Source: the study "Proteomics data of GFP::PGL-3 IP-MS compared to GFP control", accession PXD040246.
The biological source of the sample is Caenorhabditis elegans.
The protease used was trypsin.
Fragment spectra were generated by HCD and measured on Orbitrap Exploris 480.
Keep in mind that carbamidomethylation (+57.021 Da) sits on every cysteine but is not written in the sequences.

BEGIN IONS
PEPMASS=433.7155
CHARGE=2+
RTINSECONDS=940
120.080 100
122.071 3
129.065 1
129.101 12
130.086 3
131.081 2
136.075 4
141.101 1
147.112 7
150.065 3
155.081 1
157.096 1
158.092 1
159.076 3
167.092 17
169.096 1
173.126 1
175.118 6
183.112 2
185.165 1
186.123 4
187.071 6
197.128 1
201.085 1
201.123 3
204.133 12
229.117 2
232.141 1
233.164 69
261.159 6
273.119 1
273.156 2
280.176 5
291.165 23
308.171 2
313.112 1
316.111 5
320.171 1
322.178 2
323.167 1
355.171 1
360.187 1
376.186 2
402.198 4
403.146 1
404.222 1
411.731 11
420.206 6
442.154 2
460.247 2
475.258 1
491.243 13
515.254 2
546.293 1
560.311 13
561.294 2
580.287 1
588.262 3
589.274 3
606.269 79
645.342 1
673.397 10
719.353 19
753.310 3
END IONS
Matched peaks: 120.080 immonium F, 606.269 y6, 233.164 a2, 291.165 y3, 719.353 y7, 491.243 y5, 129.101 y1-H2O, 204.133 y2, 147.112 y1, 261.159 b2, 420.206 y4, 187.071 internal DA, 316.111 internal DAE, 186.123 y2-H2O, 402.198 y4-H2O, 588.262 y6-H2O, 130.086 y1-NH3, 159.076 internal DA-CO, 201.123 internal ID-CO, 273.156 y3-H2O, 376.186 b3, 229.117 internal ID, 201.085 internal AE, 403.146 internal DAES
Best candidate: FIDAESGK (0.99)
PTMs: none
Molecular formula: C38H59N9O14
Error: -2.0 ppm
Cleavages seen: 7 of 7
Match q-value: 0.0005
Protein match: Elongator complex protein 1 (elpc-1, Q9N595)
Position in protein: 587-594
Order not fixed by the main ion series: none